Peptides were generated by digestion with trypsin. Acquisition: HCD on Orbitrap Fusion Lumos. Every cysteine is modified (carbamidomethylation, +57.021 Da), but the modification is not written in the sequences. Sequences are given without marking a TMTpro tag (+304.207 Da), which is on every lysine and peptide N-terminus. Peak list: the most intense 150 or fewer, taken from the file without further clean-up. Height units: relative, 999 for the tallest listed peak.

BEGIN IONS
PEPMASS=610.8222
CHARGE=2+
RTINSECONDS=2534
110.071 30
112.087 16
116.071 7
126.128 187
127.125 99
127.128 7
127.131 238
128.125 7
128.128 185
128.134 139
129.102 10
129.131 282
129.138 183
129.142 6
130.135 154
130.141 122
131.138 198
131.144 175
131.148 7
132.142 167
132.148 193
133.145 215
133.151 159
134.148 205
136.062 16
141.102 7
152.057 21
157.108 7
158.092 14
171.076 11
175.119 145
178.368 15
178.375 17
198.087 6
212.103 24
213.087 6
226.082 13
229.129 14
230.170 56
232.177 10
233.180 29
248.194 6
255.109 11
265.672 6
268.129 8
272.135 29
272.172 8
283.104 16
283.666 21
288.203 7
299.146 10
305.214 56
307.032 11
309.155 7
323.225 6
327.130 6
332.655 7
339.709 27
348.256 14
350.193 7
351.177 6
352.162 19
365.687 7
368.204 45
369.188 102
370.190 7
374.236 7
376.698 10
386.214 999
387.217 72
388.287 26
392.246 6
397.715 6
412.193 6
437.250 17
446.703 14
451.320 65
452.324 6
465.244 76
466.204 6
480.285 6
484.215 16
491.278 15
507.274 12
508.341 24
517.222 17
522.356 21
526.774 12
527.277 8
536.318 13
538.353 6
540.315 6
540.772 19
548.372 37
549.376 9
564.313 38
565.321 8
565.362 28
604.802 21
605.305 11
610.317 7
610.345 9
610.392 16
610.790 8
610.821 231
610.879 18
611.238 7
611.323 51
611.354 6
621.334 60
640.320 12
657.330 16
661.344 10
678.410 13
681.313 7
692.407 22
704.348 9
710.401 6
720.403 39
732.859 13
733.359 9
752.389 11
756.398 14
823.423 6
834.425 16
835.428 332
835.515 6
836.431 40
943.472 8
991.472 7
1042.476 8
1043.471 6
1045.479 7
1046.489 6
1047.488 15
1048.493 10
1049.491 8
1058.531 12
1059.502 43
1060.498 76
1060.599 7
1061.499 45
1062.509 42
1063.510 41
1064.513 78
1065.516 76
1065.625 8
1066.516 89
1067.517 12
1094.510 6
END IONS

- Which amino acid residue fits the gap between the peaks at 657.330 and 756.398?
  A gap of 99.068 fits valine (V), residue mass 99.068.

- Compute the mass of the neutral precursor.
  The neutral mass is 1219.630 Da, from (m/z − 1.00728) × 2.

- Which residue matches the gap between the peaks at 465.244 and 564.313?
  The gap comes to 99.069. The residue that fits is valine (V), residue mass 99.068.

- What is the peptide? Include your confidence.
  {"CVGVDPNR": "very strong"}

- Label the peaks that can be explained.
  m/z 112.087: imm(R-NH3)
m/z 126.128: reporter ion
m/z 127.125: reporter ion
m/z 127.128: reporter ion
m/z 127.131: reporter ion
m/z 128.125: reporter ion
m/z 128.128: reporter ion
m/z 128.134: reporter ion
m/z 129.131: reporter ion
m/z 129.138: reporter ion
m/z 129.142: reporter ion
m/z 130.135: reporter ion
m/z 130.141: reporter ion
m/z 131.138: reporter ion
m/z 131.144: reporter ion
m/z 131.148: reporter ion
m/z 132.142: reporter ion
m/z 132.148: reporter ion
m/z 133.145: reporter ion
m/z 133.151: reporter ion
m/z 134.148: reporter ion
m/z 157.108: y1-H2O
m/z 158.092: y1-NH3
m/z 175.119: y1
m/z 212.103: internal PN
m/z 213.087: internal DP
m/z 272.135: y2-NH3
m/z 305.214: intact tag
m/z 327.130: internal DPN
m/z 368.204: y3-H2O
m/z 369.188: y3-NH3
m/z 370.190: y3-NH3+i
m/z 386.214: y3
m/z 387.217: y3+i
m/z 437.250: a1
m/z 465.244: b1
m/z 484.215: y4-NH3
m/z 536.318: a2
m/z 564.313: b2
m/z 565.321: b2+i
m/z 610.821: prec^2
m/z 611.323: prec^2+i
m/z 621.334: b3
m/z 657.330: y6
m/z 692.407: a4
m/z 720.403: b4
m/z 756.398: y7
m/z 835.428: b5
m/z 836.431: b5+i